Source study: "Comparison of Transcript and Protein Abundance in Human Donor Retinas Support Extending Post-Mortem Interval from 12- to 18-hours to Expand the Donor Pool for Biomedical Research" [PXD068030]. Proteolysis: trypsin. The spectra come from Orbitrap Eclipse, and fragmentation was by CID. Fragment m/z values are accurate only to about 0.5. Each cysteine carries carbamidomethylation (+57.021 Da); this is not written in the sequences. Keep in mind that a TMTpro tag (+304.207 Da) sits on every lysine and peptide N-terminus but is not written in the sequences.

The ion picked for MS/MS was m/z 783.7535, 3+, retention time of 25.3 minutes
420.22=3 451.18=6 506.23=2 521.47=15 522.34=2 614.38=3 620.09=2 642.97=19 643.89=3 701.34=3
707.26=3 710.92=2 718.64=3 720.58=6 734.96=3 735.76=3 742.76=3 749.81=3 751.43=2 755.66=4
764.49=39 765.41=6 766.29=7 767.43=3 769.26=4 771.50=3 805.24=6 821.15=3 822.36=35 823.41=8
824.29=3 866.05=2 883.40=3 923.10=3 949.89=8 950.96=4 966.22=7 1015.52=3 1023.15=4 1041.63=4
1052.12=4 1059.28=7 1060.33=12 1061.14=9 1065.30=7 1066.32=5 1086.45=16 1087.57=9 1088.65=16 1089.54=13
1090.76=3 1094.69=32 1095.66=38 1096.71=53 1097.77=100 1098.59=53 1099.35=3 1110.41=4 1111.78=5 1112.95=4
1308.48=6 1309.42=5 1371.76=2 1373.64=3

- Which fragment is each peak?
  451.18 y1; 506.23 b2; 521.47 y4++; 642.97 y7++; 764.49 y10++; 822.36 b5; 823.41 b5 13C; 949.89 b14++; 1041.63 y4; 1065.30 b8; 1066.32 b8 13C; 1308.48 b11; 1309.42 b11 13C

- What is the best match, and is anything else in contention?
  NSNSDGGEGGEGTKK 99%

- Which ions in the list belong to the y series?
  y1, y4, y7 and y10.

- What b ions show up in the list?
  b2, b5, b8, b11 and b14.

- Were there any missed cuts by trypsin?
  The peptide has 1, after K14.